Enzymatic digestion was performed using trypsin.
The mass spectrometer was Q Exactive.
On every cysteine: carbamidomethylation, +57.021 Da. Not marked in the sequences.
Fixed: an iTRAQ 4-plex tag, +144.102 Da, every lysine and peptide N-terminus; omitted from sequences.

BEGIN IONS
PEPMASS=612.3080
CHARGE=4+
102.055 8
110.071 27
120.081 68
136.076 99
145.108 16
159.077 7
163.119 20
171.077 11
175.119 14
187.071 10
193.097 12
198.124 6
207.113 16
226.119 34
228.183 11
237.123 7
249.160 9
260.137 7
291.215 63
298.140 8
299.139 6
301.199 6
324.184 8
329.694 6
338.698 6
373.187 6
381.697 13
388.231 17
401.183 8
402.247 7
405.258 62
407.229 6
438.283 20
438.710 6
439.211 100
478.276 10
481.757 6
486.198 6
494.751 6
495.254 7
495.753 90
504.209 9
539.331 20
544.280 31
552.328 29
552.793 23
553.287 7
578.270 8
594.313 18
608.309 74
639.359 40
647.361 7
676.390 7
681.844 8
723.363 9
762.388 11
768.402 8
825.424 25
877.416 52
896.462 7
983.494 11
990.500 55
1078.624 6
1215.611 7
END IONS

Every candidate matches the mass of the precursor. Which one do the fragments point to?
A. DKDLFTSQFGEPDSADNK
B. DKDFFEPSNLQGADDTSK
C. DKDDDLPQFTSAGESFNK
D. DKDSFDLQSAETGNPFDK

Option: C; peptide: DKDDDLPQFTSAGESFNK. Compare the matched b and y ions: 5 for A, 5 for B, 21 for C and 4 for D.

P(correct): 0.99
Ion assignments:
immonium E 102.055
immonium F 120.081
intact tag 145.108
int. SA 159.077
int. GE 187.071
int. PQ-28 198.124
int. PQ 226.119
b1 260.137
y1 291.215
b3^2 324.184
b4-17^2 373.187
b4^2 381.697
y2-17 388.231
y2 405.258
b5^2 439.211
b6^2 495.753
b7^2 544.280
y3 552.328
b8^2 608.309
y4 639.359
b3 647.361
b9^2 681.844
b10-18^2 723.363
b4 762.388
y5 768.402
y6 825.424
b5 877.416
y7 896.462
y8 983.494
b6 990.500
b8 1215.611